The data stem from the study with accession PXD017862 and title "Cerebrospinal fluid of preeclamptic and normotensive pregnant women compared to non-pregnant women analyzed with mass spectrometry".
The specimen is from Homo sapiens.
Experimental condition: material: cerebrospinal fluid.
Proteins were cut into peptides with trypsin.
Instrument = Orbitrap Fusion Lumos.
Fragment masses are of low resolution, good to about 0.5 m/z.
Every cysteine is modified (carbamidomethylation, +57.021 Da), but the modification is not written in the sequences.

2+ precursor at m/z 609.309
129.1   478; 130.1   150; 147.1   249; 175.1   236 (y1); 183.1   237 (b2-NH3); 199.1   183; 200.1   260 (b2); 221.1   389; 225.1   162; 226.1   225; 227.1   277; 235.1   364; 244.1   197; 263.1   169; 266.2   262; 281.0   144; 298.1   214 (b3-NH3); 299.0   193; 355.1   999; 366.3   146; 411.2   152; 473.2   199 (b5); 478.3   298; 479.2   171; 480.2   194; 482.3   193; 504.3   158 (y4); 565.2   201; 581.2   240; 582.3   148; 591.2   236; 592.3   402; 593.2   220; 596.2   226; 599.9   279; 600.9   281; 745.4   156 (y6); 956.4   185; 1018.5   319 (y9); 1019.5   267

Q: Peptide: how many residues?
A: The peptide has 11 residues.

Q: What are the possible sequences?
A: AQDSAQLSELR
Estimated probability: 0.99